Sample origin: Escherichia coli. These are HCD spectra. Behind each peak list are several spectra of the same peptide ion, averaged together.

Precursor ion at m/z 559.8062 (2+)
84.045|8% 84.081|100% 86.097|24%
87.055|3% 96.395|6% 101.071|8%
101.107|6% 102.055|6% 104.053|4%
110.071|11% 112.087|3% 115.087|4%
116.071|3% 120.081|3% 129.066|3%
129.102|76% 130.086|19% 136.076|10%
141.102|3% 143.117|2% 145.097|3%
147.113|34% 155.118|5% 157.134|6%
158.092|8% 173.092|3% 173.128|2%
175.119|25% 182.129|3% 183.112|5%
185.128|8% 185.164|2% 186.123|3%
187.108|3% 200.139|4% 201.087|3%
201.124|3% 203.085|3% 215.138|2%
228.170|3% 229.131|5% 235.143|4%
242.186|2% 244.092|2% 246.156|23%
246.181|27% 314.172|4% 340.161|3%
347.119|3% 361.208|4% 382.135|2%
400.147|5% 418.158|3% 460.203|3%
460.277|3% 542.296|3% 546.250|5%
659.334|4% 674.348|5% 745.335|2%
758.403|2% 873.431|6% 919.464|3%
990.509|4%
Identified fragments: 84.081 (imm(K-NH3)); 86.097 (imm(L/I)); 101.107 (a1); 129.102 (y1-H2O); 130.086 (y1-NH3); 147.113 (y1); 182.129 (b2-H2O); 183.112 (b2-NH3); 200.139 (b2); 228.170 (y2-H2O); 246.181 (y2); 314.172 (internal VDV); 347.119 (internal GSSD); 361.208 (y3); 460.277 (y4); 546.250 (b6); 659.334 (b7); 758.403 (b8); 873.431 (b9); 919.464 (y9); 990.509 (y10)
Proposed sequence: KAGSSDIVDVK 0.99
Chemical formula: C47H83N13O18
Monoisotopic mass: 1117.5979 Da
Intensity explained: 61%
Bond coverage: 7 of 10
Protein match: 23S rRNA (uracil(1939)-C(5))-methyltransferase RlmD (rlmD, P55135)
Protein positions: 150-160
Order not shown by the fragments: G3-D6